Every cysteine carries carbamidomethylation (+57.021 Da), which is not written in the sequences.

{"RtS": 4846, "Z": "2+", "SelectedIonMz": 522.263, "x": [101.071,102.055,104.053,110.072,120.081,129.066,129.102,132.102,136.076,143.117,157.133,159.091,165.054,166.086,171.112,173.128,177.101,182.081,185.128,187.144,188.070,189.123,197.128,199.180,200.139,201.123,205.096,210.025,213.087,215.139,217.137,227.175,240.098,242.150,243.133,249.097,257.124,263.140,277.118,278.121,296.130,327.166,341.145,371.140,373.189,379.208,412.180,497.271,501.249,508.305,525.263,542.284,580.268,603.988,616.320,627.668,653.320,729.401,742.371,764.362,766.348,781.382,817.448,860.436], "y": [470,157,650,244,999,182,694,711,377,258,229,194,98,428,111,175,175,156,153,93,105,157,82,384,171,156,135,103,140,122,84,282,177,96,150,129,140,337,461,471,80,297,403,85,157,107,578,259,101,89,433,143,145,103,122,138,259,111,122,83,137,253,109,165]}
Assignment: PDQALQQML
Probability: 99%
Lower-ranked matches: none close
Cleavages seen: 7 of 8
Organism: Homo sapiens
Measured neutral mass: 1042.511 Da
Order taken from the database: P1-D2
Annotated peaks: 132.102 y1; 104.053 imm(M); 412.180 b4; 101.071 imm(Q); 525.263 b5; 341.145 b3; 263.140 y2; 653.320 b6; 497.271 a5; 781.382 b7; 373.189 y3-H2O; 213.087 b2; 501.249 y4-H2O; 764.362 b7-NH3

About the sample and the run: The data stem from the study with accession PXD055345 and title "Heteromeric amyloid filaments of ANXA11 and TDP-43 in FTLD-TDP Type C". Sampled organism(s): Homo sapiens. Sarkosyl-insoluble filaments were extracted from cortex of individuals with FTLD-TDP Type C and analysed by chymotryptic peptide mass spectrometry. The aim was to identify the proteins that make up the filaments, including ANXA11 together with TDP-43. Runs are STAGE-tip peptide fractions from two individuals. Recorded for this sample: material: prefrontal cortex, sarkosyl-insoluble filament extract; clinical group: FTLD-TDP type C; extract: sarkosyl-insoluble, chymotrypsin digest; fraction: 2. Cleavage enzyme: chymotrypsin. Which instrument and fragmentation? Q Exactive Plus and HCD.